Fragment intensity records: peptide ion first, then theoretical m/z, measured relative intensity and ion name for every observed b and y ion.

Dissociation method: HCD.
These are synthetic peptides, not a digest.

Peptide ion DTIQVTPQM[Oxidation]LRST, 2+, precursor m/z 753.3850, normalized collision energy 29
120.066 1 y1
207.098 1 y2
217.082 22 b2
330.166 21 b3
363.199 9 y3
424.718 16 y7++
458.225 36 b4
475.242 7 y8++
476.283 6 y4
524.776 1 y9++
557.293 18 b5
588.806 3 y10++
623.318 5 y5
645.348 2 y11++
658.341 9 b6
751.377 2 y6
848.429 100 y7
949.477 88 y8
1048.546 42 y9
1176.604 19 y10
1289.688 1 y11

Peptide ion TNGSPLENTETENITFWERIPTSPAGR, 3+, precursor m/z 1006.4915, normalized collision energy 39
175.119 86 y1
216.098 32 b2
232.140 11 y2
273.119 10 b3
400.230 39 y4
477.778 23 y9++
487.262 18 y5
588.310 9 y6
685.363 100 y7
759.397 19 y13++
798.447 32 y8
872.960 39 y15++
937.481 41 y16++
988.005 36 y17++
1052.526 34 y18++
1103.050 25 y19++
1160.072 27 y20++
1215.582 12 b21++
1224.593 28 y21++
1281.135 11 y22++
1329.661 19 y23++

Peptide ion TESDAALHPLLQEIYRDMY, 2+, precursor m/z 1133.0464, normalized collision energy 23
231.098 2 b2
433.157 2 b4
504.194 4 b5
575.231 13 b6
584.250 6 y4
688.315 17 b7
720.863 2 y11++
747.313 9 y5
759.894 1 b14++
789.393 21 y12++
825.374 93 b8
845.935 11 y13++
860.397 6 y6
881.453 6 y14++
916.972 32 y15++
919.476 6 b16++
922.427 2 b9
974.485 2 y16++
976.989 17 b17++
989.440 6 y7
1018.001 13 y17++
1035.510 7 b10
1042.510 26 b18++
1117.498 10 y8
1148.595 7 b11
1230.582 8 y9
1276.653 5 b12
1343.666 4 y10
1405.696 4 b13
1440.719 100 y11
1518.780 3 b14
1577.778 25 y12
1681.843 2 b15
1690.862 9 y13
1761.899 2 y14

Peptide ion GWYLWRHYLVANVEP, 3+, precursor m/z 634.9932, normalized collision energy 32
116.071 100 y1
244.108 15 b2
500.251 7 b7++
581.783 34 b8++
638.325 50 b9++
687.859 60 b10++
723.378 46 b11++
780.399 99 b12++
829.933 13 b13++
830.436 16 y13++
894.454 11 b14++

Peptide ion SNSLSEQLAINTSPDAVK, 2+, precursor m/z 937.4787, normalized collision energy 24
147.113 9 y1
202.082 7 b2
246.181 5 y2
289.114 16 b3
317.218 4 y3
402.198 7 b4
432.245 1 y4
489.230 5 b5
529.298 40 y5
616.330 25 y6
618.273 5 b6
628.846 1 y12++
693.367 1 y13++
717.378 20 y7
736.883 1 y14++
746.332 9 b7
793.425 3 y15++
831.421 86 y8
836.941 2 y16++
859.416 23 b8
930.453 17 b9
944.505 57 y9
1015.542 100 y10
1043.537 15 b10
1128.626 43 y11
1157.580 4 b11
1256.684 29 y12
1258.627 6 b12
1345.659 4 b13
1385.727 19 y13
1472.759 44 y14
1585.843 3 y15
1628.776 1 b16
1672.875 1 y16
1727.845 3 b17